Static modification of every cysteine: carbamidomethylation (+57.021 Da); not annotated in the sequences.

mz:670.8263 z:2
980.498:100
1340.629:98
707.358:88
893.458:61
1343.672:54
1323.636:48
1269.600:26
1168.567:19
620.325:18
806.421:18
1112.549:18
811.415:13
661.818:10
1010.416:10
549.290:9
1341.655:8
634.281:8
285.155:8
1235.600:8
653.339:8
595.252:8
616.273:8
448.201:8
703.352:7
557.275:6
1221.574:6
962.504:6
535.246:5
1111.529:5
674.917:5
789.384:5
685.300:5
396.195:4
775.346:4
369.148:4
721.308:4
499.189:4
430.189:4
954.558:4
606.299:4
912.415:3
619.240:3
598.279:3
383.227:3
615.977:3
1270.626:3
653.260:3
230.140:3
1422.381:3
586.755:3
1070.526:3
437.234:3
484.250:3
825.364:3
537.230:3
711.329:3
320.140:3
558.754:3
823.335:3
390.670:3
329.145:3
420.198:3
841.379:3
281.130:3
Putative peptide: ATGMSSVSASDVTK
Est. probability: 0.99
Lower-ranked matches: none in contention
Molecular formula: C53H93N15O23S
Calculated monoisotopic mass: 1339.6289 Da
Precursor mass error: +6.8 ppm
Explained intensity: 59%
Bond coverage: 9 of 13
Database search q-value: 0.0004
Residues the ladder does not order: S10-K14
Labelled peaks:
980.498	y10
1340.629	precursor
707.358	y7
893.458	y9
1269.600	y13
1168.567	y12
620.325	y6
806.421	y8
661.818	precursor-H2O 2+
549.290	y5
634.281	b7
616.273	b7-H2O
1111.529	y11
789.384	y8-NH3
721.308	b8

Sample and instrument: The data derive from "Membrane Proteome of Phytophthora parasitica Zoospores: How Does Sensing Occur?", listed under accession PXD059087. Sampled organism(s): Phytophthora nicotianae. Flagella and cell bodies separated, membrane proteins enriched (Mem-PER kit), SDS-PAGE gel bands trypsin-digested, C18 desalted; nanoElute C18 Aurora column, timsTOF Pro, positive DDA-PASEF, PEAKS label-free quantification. Sample conditions: material: zoospore flagella membrane fraction; time: zoospore stage; medium: V8 liquid medium, then 2% water agar for 7 days, zoospores released in water; extract: membrane-enriched (Mem-PER), SDS-PAGE gel band in-gel tryptic digest. The proteins were cleaved with trypsin. Tandem mass spectra were obtained on timsTOF Pro.